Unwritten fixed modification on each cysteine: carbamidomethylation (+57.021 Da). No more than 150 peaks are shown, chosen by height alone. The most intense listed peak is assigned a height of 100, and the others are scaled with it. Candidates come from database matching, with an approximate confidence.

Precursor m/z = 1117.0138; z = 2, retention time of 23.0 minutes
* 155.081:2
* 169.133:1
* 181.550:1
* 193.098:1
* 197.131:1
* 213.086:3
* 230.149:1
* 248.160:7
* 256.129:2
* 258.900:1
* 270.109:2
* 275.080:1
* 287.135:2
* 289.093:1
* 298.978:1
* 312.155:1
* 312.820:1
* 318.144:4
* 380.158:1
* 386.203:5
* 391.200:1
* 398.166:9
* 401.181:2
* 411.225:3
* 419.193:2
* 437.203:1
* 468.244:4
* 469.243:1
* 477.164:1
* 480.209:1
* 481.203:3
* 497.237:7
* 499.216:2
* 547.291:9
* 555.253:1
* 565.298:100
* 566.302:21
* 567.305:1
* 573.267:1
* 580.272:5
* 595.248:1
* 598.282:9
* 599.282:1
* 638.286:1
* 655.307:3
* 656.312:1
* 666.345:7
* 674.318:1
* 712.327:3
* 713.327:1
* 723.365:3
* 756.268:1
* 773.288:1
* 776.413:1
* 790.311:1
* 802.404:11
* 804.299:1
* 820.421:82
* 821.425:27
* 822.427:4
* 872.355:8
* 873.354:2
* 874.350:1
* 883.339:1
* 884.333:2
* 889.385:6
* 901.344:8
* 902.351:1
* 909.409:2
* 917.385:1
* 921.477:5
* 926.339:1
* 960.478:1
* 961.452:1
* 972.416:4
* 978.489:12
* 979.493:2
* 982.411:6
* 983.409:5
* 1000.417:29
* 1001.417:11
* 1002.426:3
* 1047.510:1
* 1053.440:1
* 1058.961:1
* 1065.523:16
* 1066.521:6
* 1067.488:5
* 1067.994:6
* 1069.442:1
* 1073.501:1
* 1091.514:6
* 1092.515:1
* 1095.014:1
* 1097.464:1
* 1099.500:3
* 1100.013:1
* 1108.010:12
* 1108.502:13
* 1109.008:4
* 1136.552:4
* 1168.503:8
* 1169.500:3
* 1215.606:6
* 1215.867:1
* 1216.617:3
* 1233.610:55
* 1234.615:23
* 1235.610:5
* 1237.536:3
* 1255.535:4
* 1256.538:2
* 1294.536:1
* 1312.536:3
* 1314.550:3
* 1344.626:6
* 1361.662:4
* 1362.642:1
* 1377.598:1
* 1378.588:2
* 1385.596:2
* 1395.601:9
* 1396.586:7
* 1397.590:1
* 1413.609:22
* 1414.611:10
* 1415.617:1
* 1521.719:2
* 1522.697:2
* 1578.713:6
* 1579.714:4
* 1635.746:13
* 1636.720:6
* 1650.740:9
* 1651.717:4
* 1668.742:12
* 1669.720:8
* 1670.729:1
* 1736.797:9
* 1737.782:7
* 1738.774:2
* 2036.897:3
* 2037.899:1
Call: VPDGQTGGCQPASGTPGTPGYTK, 0.99
Chemical formula: C93H145N27O35S; Share of listed intensity explained: 85%; Cleavages seen: 20 of 22; Stretches of unproven order: G4-Q5, T22-K23
Assignments: 565.298 (y(5)); 820.421 (y(8)); 1233.610 (y(13)); 1000.417 (b(10)); 821.425 (y(8) iso1); 1234.615 (y(13) iso1); 1413.609 (b(15)); 566.302 (y(5) iso1); 1065.523 (y(11)); 1635.746 (y(17)); 1108.010 (prec-H2O²⁺); 1668.742 (b(18)); 978.489 (y(10)); 1001.417 (b(10) iso1); 802.404 (y(8)-H2O); 1414.611 (b(15) iso1); 1395.601 (b(15)-H2O); 1736.797 (y(18)); 1650.740 (b(18)-H2O); 598.282 (b(6)); 398.166 (int. PDGQ); 547.291 (y(5)-H2O); 1168.503 (b(12)); 872.355 (b(9)); 248.160 (y(2)); 1396.586 (b(15)-NH3); 497.237 (b(5)); 666.345 (y(6)); 1578.713 (y(16)); 1066.521 (y(11) iso1); 1215.606 (y(13)-H2O); 1067.994 (y(22)²⁺ iso1); 982.411 (b(10)-H2O); 1344.626 (y(14)-NH3); 983.409 (b(10)-H2O iso1); 1235.610 (y(13) iso2); 921.477 (y(9)); 1067.488 (y(22)²⁺); 580.272 (b(6)-H2O); 318.144 (int. PGY); 1136.552 (y(12)); 972.416 (a(10)); 1255.535 (b(13)); 468.244 (y(4)); 822.427 (y(8) iso2); 1651.717 (b(18)-NH3); 1361.662 (y(14)); 1579.714 (y(16) iso1); 1169.500 (b(12) iso1); 1237.536 (b(13)-H2O); 1002.426 (b(10) iso2); 712.327 (b(8)); 723.365 (y(7)); 2036.897 (y(21)); 411.225 (y(3)); 213.086 (int. PD); 655.307 (b(7)); 1216.617 (y(13)-H2O iso1); 1256.538 (b(13) iso1); 155.081 (int. PG); 873.354 (b(9) iso1); 1521.719 (y(15)); 256.129 (int. PAS); 287.135 (int. GQT); 979.493 (y(10) iso1); 419.193 (int. TPGY); 499.216 (int. PDGQT); 270.109 (int. PDG); 469.243 (a(5)); 960.478 (y(10)-H2O); 312.155 (b(3)); 1058.961 (y(22)-NH3²⁺); 1415.617 (b(15) iso2); 1047.510 (y(11)-H2O); 656.312 (b(7) iso1); 599.282 (b(6) iso1); 567.305 (y(5) iso2); 480.209 (b(5)-NH3); 1397.590 (b(15)-NH3 iso1); 961.452 (y(20)²⁺); 2037.899 (y(21) iso1); 1294.536 (b(14)-H2O); 1097.464 (b(11)); 230.149 (y(2)-H2O); 713.327 (b(8) iso1); 573.267 (int. PGTPGY); 638.286 (b(7)-NH3); 169.133 (a(2)); 275.080 (int. GGC); 197.131 (b(2))

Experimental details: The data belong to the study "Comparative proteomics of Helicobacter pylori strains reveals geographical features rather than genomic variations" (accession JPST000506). Conditions of this sample: organism: Helicobacter pylori. The protein sample was treated with trypsin for digestion.